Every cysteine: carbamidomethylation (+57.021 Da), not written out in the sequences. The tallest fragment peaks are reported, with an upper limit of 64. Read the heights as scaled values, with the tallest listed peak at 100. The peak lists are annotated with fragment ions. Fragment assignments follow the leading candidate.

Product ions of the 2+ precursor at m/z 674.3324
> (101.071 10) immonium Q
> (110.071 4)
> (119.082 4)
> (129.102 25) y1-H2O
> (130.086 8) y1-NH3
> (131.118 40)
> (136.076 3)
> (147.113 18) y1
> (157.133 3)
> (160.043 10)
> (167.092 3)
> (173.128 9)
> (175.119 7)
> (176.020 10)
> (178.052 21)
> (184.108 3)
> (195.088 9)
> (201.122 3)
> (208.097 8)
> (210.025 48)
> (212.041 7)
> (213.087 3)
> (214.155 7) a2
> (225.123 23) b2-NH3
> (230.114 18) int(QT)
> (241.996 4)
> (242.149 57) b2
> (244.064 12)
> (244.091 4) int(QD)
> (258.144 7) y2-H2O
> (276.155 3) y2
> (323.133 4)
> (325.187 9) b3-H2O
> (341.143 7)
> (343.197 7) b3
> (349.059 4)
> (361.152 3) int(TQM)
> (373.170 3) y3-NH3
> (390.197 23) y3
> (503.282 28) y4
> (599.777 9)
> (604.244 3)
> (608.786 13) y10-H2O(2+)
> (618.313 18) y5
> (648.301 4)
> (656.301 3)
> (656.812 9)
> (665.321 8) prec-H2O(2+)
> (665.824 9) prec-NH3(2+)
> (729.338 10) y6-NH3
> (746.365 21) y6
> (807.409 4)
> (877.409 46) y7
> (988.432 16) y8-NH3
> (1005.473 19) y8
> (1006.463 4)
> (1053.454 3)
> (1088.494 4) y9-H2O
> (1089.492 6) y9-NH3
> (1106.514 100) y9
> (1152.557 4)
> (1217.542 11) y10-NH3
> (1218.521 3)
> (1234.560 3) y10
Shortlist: {"IQTQMQDLNEK": "99%"}
Error: +0.2 ppm | Share of listed intensity explained: 67% | Bond coverage: 10 of 10 | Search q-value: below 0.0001 | Observed mass: 1346.650 Da

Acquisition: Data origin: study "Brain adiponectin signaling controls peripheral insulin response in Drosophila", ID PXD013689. Biological source: Drosophila melanogaster. Sample details: material: whole larvae lysate; extract: anti-Myc immunoprecipitation. Digest: trypsin. The instrument was Q Exactive.